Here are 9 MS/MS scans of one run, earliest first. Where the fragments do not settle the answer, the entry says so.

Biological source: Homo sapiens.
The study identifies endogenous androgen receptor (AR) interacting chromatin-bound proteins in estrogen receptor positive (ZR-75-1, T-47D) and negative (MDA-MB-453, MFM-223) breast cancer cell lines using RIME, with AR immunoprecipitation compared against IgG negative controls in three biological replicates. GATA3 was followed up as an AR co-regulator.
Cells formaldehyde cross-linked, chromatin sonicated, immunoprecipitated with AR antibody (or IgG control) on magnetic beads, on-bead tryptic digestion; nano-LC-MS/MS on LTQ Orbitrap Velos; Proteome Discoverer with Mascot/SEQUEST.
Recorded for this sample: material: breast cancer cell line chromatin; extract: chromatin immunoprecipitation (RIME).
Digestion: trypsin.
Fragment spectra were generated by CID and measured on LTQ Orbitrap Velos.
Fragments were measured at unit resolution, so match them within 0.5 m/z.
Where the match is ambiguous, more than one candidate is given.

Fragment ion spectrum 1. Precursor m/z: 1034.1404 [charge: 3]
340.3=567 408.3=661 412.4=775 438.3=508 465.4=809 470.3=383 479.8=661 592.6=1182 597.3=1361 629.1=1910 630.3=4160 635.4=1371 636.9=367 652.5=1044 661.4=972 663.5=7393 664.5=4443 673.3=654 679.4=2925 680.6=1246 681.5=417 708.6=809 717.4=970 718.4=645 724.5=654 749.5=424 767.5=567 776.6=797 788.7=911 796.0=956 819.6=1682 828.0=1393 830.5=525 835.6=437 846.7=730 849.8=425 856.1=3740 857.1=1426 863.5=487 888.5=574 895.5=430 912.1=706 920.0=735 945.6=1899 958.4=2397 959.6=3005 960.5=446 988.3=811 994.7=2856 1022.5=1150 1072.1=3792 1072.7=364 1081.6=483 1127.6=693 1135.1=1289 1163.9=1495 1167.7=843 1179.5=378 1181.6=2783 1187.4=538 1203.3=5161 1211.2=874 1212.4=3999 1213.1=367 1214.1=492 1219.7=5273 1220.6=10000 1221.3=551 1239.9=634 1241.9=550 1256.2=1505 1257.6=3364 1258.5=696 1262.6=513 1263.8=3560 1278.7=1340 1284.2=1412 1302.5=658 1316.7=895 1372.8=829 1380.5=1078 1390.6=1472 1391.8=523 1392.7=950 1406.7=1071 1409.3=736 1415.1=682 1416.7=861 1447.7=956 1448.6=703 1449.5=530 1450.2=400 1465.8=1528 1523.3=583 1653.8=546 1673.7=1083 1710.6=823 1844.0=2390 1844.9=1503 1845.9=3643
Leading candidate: GLP[+15.9949]GPPGAP[+15.9949]GPQGFQGP[+15.9949]PGEP[+15.9949]GEP[+15.9949]GASGPM[+15.9949]GPR 0.15 / GLP[+15.9949]GPPGAP[+15.9949]GPQGFQGPP[+15.9949]GEP[+15.9949]GEP[+15.9949]GASGPMGP[+15.9949]R 0.15 / another sequence or form 0.70
Fragment matches (first sequence): 438.3 (b5+); 479.8 (y10++); 630.3 (y6+); 635.4 (a8+); 663.5 (b8+); 717.4 (y7+); 724.5 (b16++); 856.1 (y18++); 920.0 (y19++); 958.4 (y10+); 1072.1 (b23++); 1127.6 (y12-NH3+); 1219.7 (y25++); 1257.6 (y13+); 1258.5 (y13+ iso1); 1262.6 (b14+); 1372.8 (b15-H2O+); 1380.5 (y29++); 1390.6 (b15+); 1391.8 (b15+ iso1); 1409.3 (y30++); 1415.1 (b31++); 1447.7 (b16+); 1448.6 (b16+ iso1); 1465.8 (y31++); 1653.8 (y17+); 1710.6 (y18+); 1844.0 (b20+); 1844.9 (b20+ iso1)

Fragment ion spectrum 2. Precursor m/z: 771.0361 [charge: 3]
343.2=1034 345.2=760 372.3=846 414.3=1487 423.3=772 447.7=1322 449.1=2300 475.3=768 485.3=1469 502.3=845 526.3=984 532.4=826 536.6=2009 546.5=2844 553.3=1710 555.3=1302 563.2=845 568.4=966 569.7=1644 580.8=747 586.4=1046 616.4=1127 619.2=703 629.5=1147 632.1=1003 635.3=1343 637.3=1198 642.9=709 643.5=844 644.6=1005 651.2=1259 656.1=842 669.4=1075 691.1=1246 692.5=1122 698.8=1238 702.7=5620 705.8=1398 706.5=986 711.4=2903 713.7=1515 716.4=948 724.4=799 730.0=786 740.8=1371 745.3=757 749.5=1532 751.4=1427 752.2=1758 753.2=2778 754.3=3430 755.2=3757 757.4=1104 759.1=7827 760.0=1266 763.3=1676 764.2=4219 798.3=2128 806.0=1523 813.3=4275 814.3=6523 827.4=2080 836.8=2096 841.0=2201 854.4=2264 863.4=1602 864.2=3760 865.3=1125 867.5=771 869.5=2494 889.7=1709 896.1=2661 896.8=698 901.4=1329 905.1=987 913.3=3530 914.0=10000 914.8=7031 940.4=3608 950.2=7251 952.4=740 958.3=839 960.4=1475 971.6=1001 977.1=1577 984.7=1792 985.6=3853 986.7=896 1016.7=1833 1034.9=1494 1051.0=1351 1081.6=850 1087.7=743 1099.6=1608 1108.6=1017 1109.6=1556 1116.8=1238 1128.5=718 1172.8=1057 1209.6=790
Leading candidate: IGGDAATTVN[+0.9840]NSTPDFGFGGQKR 0.85 / IGGDAATTVNN[+0.9840]STPDFGFGGQKR 0.05 / IGGDAATTVNNSTPDFGFGGQ[+0.9840]KR 0.05
Mods: deamidation on N10
Theoretical neutral mass: 2310.0877 Da
Protein: Far upstream element-binding protein 2 (KHSRP, Q92945)
Fragment matches (first sequence): 343.2 (b4+); 414.3 (b5+ or y3-NH3+); 485.3 (b6+); 586.4 (b7+); 692.5 (y6+); 705.8 (y13++); 749.5 (y7+); 763.3 (y14++); 813.3 (y15++); 863.4 (y16++); 901.4 (b10+); 914.0 (y17++); 1099.6 (y22++); 1108.6 (y10+); 1209.6 (y11+)

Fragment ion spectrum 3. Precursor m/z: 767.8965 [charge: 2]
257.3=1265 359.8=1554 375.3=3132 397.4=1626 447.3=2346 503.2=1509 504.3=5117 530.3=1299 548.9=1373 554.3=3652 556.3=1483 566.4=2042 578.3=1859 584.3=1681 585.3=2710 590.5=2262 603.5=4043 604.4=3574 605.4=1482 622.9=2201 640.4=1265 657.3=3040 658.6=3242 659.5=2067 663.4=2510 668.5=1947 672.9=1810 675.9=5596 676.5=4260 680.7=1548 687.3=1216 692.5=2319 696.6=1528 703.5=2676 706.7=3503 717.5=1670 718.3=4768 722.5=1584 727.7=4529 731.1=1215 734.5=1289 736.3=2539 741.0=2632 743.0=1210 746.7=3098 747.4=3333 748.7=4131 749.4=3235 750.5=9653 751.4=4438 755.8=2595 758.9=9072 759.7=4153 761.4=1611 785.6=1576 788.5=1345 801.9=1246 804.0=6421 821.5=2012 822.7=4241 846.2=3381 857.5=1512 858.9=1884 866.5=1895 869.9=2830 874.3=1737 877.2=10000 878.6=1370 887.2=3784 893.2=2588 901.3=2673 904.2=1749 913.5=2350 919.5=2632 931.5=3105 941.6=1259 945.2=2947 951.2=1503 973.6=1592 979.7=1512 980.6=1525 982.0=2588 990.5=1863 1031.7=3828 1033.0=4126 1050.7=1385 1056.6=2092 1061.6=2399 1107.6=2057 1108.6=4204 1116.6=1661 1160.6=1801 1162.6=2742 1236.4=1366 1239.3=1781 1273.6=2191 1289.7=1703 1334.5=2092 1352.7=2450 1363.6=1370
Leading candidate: AINQ[+0.9840]QTGAFVEISR 0.45 / AIN[+0.9840]QQTGAFVEISR 0.25 / AINQQ[+0.9840]TGAFVEISR 0.25
Protein: Far upstream element-binding protein 2 (KHSRP, Q92945)
Fragment matches (first sequence): 375.3 (y3+); 504.3 (y4+); 554.3 (y10++); 556.3 (b5+); 603.5 (y5+); 640.4 (b6-NH3+); 657.3 (b6+); 675.9 (y12++); 750.5 (y6+); 751.4 (y6+ iso1); 758.9 (parent-H2O++); 785.6 (b8+); 821.5 (y7+); 878.6 (y8+); 979.7 (y9+); 1031.7 (b10+); 1107.6 (y10+); 1160.6 (b11+); 1273.6 (b12+)

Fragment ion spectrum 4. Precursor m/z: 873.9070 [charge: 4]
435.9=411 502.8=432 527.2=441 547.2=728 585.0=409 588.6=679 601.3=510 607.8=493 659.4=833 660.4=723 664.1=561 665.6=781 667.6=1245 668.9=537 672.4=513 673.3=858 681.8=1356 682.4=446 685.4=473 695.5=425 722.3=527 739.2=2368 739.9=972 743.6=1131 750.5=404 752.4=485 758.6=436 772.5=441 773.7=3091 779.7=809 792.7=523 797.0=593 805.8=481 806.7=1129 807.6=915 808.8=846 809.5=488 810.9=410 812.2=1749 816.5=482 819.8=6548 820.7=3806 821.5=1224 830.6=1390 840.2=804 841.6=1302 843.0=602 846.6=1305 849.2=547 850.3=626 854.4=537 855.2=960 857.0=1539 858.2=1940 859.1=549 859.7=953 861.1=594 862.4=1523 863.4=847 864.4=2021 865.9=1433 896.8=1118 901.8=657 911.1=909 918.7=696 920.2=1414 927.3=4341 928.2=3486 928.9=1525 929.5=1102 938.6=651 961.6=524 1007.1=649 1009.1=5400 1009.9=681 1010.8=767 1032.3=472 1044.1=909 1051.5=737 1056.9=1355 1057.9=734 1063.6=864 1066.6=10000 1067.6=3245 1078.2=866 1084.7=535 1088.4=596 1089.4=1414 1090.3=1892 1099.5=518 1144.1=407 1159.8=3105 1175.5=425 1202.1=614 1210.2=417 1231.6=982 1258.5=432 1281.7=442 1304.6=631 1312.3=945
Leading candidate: LNVFKNDQDTWDYTNPNLSGQGDPGSN[+0.9840]PNKR 0.25 / LNVFKNDQDTWDYTNPNLSGQGDPGSNPN[+0.9840]KR 0.20 / LNVFKNDQDTWDYTNPN[+0.9840]LSGQGDPGSNPNKR 0.15 / LNVFKNDQDTWDYTN[+0.9840]PNLSGQGDPGSNPNKR 0.15 / another sequence or form 0.25
Fragment matches (first sequence): 673.3 (y19+++); 773.7 (y21+++ or y7+); 819.8 (y16++); 927.3 (y18++); 1009.1 (y19++); 1066.6 (y20++); 1089.4 (y29+++); 1090.3 (b18++); 1159.8 (y21++); 1175.5 (b10+); 1210.2 (y22++); 1312.3 (b23++)

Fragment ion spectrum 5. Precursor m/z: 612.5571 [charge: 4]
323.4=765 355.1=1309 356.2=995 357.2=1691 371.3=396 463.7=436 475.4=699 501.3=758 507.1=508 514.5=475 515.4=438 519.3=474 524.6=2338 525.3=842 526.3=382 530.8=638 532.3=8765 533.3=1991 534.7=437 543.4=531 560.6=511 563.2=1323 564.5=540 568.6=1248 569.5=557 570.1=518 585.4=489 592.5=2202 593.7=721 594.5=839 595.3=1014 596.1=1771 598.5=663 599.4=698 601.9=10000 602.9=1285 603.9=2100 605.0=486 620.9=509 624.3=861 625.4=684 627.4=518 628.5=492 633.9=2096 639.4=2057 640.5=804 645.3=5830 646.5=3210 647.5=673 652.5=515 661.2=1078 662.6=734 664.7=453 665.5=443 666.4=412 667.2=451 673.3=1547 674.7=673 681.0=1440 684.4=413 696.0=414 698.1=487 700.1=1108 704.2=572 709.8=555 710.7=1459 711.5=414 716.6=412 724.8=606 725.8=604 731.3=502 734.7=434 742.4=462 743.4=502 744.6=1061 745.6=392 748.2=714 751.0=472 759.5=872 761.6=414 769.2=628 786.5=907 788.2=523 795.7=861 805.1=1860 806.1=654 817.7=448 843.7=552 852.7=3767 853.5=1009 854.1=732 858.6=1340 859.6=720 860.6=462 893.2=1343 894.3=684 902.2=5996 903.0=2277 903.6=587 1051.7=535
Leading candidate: N[+0.9840]GFIQSLKDDPSQSANVLGEAQK 0.85 / another sequence or form 0.15
Mods: deamidation on N1
Theoretical neutral mass: 2446.1976 Da
Protein: Immunoglobulin G-binding protein A (spa, P38507)
Fragment matches: 475.4 (y4+); 532.3 (y5+); 533.3 (y5+ iso1); 563.2 (y16+++); 645.3 (y6+); 646.5 (y6+ iso1); 744.6 (y7+); 745.6 (y7+ iso1); 786.5 (b15-H2O++); 795.7 (b15++); 852.7 (b16++); 858.6 (y8+); 859.6 (y8+ iso1); 902.2 (b17++)

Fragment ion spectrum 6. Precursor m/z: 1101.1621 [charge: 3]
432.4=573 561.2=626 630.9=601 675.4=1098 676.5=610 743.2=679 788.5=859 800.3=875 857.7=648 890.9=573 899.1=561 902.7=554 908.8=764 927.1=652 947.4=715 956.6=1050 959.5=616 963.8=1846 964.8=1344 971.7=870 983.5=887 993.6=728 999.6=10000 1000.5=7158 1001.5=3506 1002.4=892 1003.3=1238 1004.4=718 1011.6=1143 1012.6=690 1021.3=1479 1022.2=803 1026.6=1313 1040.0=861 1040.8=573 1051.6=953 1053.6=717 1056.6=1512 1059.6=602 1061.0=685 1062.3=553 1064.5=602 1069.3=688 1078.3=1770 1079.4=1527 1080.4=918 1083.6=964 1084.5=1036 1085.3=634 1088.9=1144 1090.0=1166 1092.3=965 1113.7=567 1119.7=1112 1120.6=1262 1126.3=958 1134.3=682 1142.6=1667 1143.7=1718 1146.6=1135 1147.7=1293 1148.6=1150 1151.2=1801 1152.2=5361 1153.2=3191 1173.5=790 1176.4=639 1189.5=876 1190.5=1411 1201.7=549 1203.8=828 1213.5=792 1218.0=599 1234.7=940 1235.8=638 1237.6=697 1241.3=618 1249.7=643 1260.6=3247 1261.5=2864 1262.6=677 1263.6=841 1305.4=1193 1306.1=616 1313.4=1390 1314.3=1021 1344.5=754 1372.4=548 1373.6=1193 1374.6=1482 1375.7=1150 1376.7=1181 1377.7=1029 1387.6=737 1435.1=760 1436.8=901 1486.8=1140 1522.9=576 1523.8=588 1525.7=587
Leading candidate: ADNNFNKEQ[+0.9840]QN[+0.9840]AFYEILNM[+15.9949]PNLNEEQR 0.35 / ADN[+0.9840]NFNKEQQN[+0.9840]AFYEILNM[+15.9949]PNLNEEQR 0.10 / ADNN[+0.9840]FNKEQQN[+0.9840]AFYEILNM[+15.9949]PNLNEEQR 0.10 / ADNNFN[+0.9840]KEQQN[+0.9840]AFYEILNM[+15.9949]PNLNEEQR 0.10 / another sequence or form 0.35
Fragment matches (first sequence): 561.2 (y4+); 630.9 (y10++); 675.4 (y5+); 676.5 (y5+ iso1); 788.5 (y6+); 1021.3 (b17++); 1056.6 (y17++); 1062.3 (b9+); 1078.3 (b18++); 1120.6 (y18++); 1146.6 (y9+); 1152.2 (b19++); 1173.5 (b10-NH3+); 1190.5 (b10+); 1249.7 (y20++); 1260.6 (y10+); 1261.5 (y10+ iso1); 1373.6 (y11+); 1376.7 (b12+); 1377.7 (b12+ iso1); 1486.8 (y12+)

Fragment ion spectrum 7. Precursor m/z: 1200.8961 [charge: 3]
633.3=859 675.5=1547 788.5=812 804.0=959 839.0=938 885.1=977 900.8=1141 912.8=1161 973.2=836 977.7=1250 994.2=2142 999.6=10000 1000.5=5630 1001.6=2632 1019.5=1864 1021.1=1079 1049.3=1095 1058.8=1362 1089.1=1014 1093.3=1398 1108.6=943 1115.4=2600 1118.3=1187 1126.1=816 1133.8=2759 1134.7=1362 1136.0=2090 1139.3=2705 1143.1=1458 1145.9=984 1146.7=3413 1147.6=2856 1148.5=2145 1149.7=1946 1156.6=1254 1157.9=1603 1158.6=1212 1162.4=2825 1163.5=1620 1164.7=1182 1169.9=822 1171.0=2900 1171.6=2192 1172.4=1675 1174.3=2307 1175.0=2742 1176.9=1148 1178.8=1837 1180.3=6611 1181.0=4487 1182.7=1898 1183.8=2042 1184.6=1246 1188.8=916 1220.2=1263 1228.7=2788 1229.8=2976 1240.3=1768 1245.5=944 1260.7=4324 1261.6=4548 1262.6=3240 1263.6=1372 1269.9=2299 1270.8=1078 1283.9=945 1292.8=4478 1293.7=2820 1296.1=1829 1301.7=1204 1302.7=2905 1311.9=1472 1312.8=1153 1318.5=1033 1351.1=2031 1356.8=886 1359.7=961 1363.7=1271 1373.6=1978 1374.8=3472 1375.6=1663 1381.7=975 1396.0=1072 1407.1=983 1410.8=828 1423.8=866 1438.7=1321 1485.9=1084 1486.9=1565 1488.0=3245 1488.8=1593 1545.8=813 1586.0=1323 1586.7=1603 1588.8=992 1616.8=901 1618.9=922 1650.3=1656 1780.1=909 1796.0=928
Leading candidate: ADAQQNKFNKDQQSAFYEILN[+0.9840]M[+15.9949]PNLNEEQR 0.60 / ADAQQNKFNKDQQSAFYEILNM[+15.9949]PN[+0.9840]LNEEQR 0.15 / another sequence or form 0.25
Fragment matches (first sequence): 675.5 (y5+); 788.5 (y6+); 999.6 (y8+ or y16++); 1146.7 (y9+); 1147.6 (y9+ iso1); 1171.0 (b20++ or y19++); 1260.7 (b11+); 1261.6 (y10+); 1262.6 (y10+ iso1); 1292.8 (y21++); 1301.7 (b22++); 1356.8 (y11-H2O+); 1374.8 (y11+); 1375.6 (y11+ iso1); 1488.0 (y12+); 1488.8 (y12+ iso1); 1616.8 (y13+); 1780.1 (y14+)

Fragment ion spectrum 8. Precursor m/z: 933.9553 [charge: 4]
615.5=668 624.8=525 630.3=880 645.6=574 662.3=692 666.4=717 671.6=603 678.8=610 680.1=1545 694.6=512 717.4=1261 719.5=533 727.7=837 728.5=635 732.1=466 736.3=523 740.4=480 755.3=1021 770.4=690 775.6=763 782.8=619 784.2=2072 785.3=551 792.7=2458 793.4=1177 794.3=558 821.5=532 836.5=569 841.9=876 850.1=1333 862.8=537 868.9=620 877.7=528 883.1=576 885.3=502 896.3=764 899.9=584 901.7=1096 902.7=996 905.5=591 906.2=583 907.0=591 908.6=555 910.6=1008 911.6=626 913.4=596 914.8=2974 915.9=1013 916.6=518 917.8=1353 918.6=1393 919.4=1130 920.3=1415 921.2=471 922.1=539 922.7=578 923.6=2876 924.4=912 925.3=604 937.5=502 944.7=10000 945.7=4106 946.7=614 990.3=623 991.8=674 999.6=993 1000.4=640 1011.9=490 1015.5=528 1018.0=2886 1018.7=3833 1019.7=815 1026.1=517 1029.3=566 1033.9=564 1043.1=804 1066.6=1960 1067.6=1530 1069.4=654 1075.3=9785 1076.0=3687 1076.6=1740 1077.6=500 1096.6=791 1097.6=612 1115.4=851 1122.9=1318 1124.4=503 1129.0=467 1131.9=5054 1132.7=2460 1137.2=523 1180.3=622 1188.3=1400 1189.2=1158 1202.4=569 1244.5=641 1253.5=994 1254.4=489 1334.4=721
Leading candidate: FNKDQQSAFYEILNM[+15.9949]PNLNEEQRN[+0.9840]GFIQSLK 0.55 / FNKDQQSAFYEILNM[+15.9949]PNLN[+0.9840]EEQRNGFIQSLK 0.10 / FNKDQQSAFYEILNM[+15.9949]PNLNEEQRNGFIQ[+0.9840]SLK 0.10 / FNKDQQSAFYEILNM[+15.9949]PN[+0.9840]LNEEQRNGFIQSLK 0.10
Protein: Immunoglobulin G-binding protein A (spa, P38507)
Fragment matches (first sequence): 630.3 (y16+++); 680.1 (b11++); 717.4 (y6-H2O+ or y18+++); 850.1 (b14++); 923.6 (b15++); 944.7 (y16++); 1018.0 (y17++); 1066.6 (b9+); 1067.6 (b9+ iso1); 1075.3 (y18++); 1076.6 (b18-H2O++); 1115.4 (y28+++); 1131.9 (y19++); 1188.3 (y20++)

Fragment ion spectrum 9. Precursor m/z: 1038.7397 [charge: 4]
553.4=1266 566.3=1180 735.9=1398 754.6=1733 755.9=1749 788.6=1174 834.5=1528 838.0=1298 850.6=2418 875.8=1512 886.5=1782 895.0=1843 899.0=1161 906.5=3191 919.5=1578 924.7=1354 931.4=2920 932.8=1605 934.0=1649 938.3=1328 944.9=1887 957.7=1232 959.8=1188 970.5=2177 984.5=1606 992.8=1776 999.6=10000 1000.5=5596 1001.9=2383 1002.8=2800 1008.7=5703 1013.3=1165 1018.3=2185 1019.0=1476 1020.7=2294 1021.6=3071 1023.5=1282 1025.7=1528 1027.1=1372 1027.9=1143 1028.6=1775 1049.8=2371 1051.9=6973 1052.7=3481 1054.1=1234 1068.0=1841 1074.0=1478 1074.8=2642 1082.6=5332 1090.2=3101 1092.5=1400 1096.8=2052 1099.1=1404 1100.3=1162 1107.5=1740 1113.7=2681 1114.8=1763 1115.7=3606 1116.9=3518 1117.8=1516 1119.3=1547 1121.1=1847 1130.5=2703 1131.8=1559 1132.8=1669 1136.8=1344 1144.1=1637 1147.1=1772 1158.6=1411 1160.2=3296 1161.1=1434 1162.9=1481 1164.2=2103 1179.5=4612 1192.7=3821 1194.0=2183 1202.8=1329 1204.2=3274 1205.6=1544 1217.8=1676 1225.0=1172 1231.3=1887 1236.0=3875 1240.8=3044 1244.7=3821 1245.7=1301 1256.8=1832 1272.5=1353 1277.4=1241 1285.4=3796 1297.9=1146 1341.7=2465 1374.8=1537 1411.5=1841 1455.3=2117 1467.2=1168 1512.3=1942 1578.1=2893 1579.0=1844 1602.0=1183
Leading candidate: no confident match